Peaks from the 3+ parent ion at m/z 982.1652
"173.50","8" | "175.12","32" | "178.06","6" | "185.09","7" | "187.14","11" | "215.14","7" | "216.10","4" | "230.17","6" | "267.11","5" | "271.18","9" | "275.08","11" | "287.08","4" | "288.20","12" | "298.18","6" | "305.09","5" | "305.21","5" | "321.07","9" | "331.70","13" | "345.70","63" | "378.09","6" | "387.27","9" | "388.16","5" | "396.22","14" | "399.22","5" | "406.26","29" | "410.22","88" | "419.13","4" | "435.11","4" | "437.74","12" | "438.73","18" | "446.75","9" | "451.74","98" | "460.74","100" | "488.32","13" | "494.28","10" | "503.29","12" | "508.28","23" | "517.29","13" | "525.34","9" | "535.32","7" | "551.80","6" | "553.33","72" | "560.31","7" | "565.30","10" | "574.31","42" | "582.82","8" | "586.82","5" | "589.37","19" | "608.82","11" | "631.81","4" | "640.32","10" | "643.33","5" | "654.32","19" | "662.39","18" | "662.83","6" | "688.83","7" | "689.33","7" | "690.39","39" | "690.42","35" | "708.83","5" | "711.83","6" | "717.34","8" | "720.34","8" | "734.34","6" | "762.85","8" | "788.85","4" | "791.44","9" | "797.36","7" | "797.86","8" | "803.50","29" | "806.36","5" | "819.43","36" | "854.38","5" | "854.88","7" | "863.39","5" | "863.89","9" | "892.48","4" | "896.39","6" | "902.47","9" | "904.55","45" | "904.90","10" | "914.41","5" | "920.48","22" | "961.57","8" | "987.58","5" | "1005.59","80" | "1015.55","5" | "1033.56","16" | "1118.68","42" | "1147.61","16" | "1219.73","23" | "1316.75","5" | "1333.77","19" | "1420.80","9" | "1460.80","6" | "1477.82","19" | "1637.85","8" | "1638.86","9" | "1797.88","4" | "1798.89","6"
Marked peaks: b5^2 460.74 | b5-18^2 451.74 | b4^2 410.22 | y9 1005.59 | b2 553.33 | b3^2 345.70 | y8 904.55 | b7^2 574.31 | y10 1118.68 | b3 690.39 | b4 819.43 | y6 690.42 | y1 175.12 | b1 406.26 | y7 803.50 | y11 1219.73 | b6-18^2 508.28 | b5 920.48 | b8^2 654.32 | y14 1477.82 | y5 589.37 | y12 1333.77 | a3 662.39 | b7 1147.61 | b6 1033.56 | b6^2 517.29 | y4 488.32 | y2 288.20 | int(NC[Carbamidomethyl]) 275.08 | int(TL-28) 187.14 | b7-18^2 565.30 | b13-18^2 904.90 | a4 791.44 | b5-18 902.47 | b12^2 13C 863.89 | y13 1420.80 | y2-17 271.18 | a2 525.34 | y3 387.27 | y15 13C 1638.86 | int(C[Carbamidomethyl]C[Carbamidomethyl]) 321.07 | b11-17^2 797.86 | y15 1637.85 | b10^2 762.85 | int(TL) 215.14 | b2-18 535.32 | b12-17^2 854.88 | b11-18^2 797.36 | b9^2 734.34 | y14-17 1460.80 | y16 13C 1798.89 | int(C[Carbamidomethyl]C[Carbamidomethyl]G) 378.09 | b6-18 1015.55 | int(HE) 267.11 | b12^2 863.39 | intact tag 305.21 | b11^2 806.36 | y12-17 1316.75 | b12-18^2 854.38 | int(LNC[Carbamidomethyl]) 388.16 | y9-18 987.58 | int(C[Carbamidomethyl]GS) 305.09 | int(C[Carbamidomethyl]GS-18) 287.08 | int(NT) 216.10 | a5 892.48 | int(C[Carbamidomethyl]GSN) 419.13 | y16 1797.88 | int(NC[Carbamidomethyl]C[Carbamidomethyl]) 435.11
Candidate sequences:
#1 [TMTpro]-TFHETLNC[Carbamidomethyl]C[Carbamidomethyl]GSNTLTTLTTTVLR [firm, 99%]
Monoisotopic mass: 2943.4755 Da
Neutral mass: 2943.474 Da

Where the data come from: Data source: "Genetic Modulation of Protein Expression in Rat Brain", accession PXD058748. Organism: Rattus norvegicus. Proteins were cut into peptides with trypsin. Which instrument and fragmentation? Orbitrap Fusion and HCD.